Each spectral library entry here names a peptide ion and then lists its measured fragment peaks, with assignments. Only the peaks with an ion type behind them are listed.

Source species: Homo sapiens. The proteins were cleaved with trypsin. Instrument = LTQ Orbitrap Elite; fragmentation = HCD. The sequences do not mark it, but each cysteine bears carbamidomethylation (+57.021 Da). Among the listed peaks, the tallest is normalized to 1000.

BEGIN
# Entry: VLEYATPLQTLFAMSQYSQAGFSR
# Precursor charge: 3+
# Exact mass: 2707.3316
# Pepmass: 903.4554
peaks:
120.081|645 (F immonium)
136.076|290 (Y immonium)
175.119|235 (y1)
183.149|117 (int PL-CO)
185.165|769 (a2)
211.145|109 (int PL)
213.160|769 (b2)
215.141|78 (int TL)
216.098|229 (int SQ)
219.114|95 (int FA)
235.108|77 (int YA)
243.134|151 (int LE)
262.151|381 (y2)
265.119|90 (int EY-CO)
293.113|99 (int EY)
339.203|455 (int PLQ)
342.201|368 (b3)
364.151|99 (int EYA)
406.197|90 (int LEY)
409.221|176 (y3)
440.251|295 (int TPLQ)
466.243|509 (y4)
505.271|106 (b4)
537.278|544 (y5)
548.311|84 (a5)
553.335|113 (int PLQTL)
576.308|188 (b5)
659.341|224 (b6-H2O)
665.340|289 (y6)
677.351|205 (b6)
700.409|130 (int PLQTLF)
752.371|1000 (y7)
915.433|954 (y8)
1026.470|100 (y9-NH3)
1043.494|376 (y9)
1098.579|134 (b10-H2O)
1113.509|106 (y10-NH3)
1116.594|120 (b10)
1130.525|863 (y10)
1261.568|456 (y11)
1332.604|410 (y12)
1479.674|392 (y13)
1592.763|73 (y14)
END
P(correct): 99%

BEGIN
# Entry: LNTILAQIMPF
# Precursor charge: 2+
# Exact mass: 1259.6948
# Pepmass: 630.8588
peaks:
120.081|76 (F immonium)
166.087|19 (y1)
185.129|19 (int LA)
187.144|17 (int TI-CO)
197.129|18 (int TI-H2O)
198.089|17 (int NT-H2O)
199.181|18 (int IL-CO)
200.103|48 (int AQ)
211.108|16 (b2-NH3)
214.155|15 (int QI-CO)
215.140|19 (int TI)
216.098|28 (int NT)
227.176|19 (int IL)
228.135|68 (b2)
242.150|42 (int QI)
245.131|16 (int IM)
263.139|1000 (y2)
310.211|17 (int TIL-H2O)
311.171|94 (b3-H2O)
313.188|112 (int LAQ)
328.224|13 (int TIL)
329.182|104 (b3)
373.191|19 (int QIM)
394.179|61 (y3)
424.256|49 (b4-H2O)
442.268|52 (b4)
444.228|20 (int AQIM)
537.339|24 (b5-H2O)
555.346|21 (b5)
608.375|20 (b6-H2O)
609.367|21 (b6-NH3)
626.384|22 (b6)
736.436|48 (b7-H2O)
737.425|50 (b7-NH3)
754.450|36 (b7)
849.512|20 (b8-H2O)
850.519|30 (b8-NH3)
END
P(correct): 99%

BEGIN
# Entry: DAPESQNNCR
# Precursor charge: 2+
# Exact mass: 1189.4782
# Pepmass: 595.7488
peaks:
159.077|286 (a2)
169.098|30 (int AP)
175.120|167 (y1)
187.072|109 (b2)
199.108|441 (int PE-CO)
216.098|32 (int SQ)
227.103|533 (int PE)
266.115|32 (b3-H2O)
284.124|38 (b3)
296.123|38 (int PES-H2O)
314.135|104 (int PES)
335.148|77 (y2)
442.194|35 (int PESQ)
449.194|113 (y3)
493.710|189 (y8-H2O^2)
502.715|1000 (y8^2)
546.207|31 (y4-NH3)
563.236|230 (y4)
674.266|44 (y5-NH3)
691.295|165 (y5)
760.319|29 (y6-H2O)
761.298|70 (y6-NH3)
778.328|897 (y6)
889.358|75 (y7-H2O)
907.369|417 (y7)
987.403|26 (y8-NH3)
1004.425|254 (y8)
END
P(correct): 99%

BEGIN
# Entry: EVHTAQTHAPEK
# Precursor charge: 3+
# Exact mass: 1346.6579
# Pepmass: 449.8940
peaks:
110.072|1000 (H immonium)
129.103|517 (y1-H2O)
130.087|398 (y1-NH3)
145.097|101 (int TA-CO)
147.113|406 (y1)
169.098|84 (int AP)
173.092|54 (int TA)
199.108|117 (int PE-CO)
201.124|526 (a2)
209.105|69 (int HA)
227.103|207 (int PE)
237.135|51 (int VH)
239.114|161 (int HT)
258.145|88 (y2-H2O)
276.155|65 (y2)
291.156|98 (y5^2)
298.140|65 (int APE)
310.151|56 (int HTA)
348.167|197 (b3-H2O)
366.178|147 (b3)
373.209|548 (y3)
373.857|184 (y10^3)
438.213|121 (int HTAQ)
441.228|83 (y8^2)
443.712|162 (b8-H2O^2)
443.890|137 (precursor-H2O^3)
444.247|323 (y4)
452.717|53 (b8^2)
479.231|136 (b9-H2O^2)
491.751|124 (y9^2)
520.250|87 (b5-H2O)
551.276|121 (y10-H2O^2)
560.281|104 (y10^2)
581.304|113 (y5)
592.281|94 (b11-H2O^2)
648.313|93 (b6-H2O)
682.352|103 (y6)
749.359|95 (b7-H2O)
END
P(correct): 99%

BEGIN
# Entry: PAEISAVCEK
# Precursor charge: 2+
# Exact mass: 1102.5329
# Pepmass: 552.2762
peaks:
129.103|156 (y1-H2O)
130.087|67 (y1-NH3)
133.043|72 (C(cam) immonium)
141.103|916 (a2)
147.113|109 (y1)
159.077|32 (int SA)
169.097|1000 (b2)
171.114|39 (int AV)
173.092|25 (int AE-CO)
201.087|82 (int AE)
215.140|67 (int EI-CO)
243.134|40 (int EI)
258.145|141 (y2-H2O)
260.106|32 (int VC)
262.085|30 (int CE-CO)
270.146|84 (a3)
276.155|103 (y2)
290.081|108 (int CE)
298.140|954 (b3)
314.173|42 (int AEI)
331.143|25 (int AVC)
383.231|93 (a4)
389.148|29 (int VCE)
401.204|50 (int AEIS)
411.226|121 (b4)
418.176|88 (y3-H2O)
419.162|41 (y3-NH3)
436.187|647 (y3)
498.256|29 (b5)
535.255|238 (y4)
569.295|42 (b6)
606.293|212 (y5)
668.365|26 (b7)
693.325|804 (y6)
806.410|411 (y7)
917.441|99 (y8-H2O)
935.453|484 (y8)
988.482|25 (y9-H2O)
1006.490|530 (y9)
END
P(correct): 99%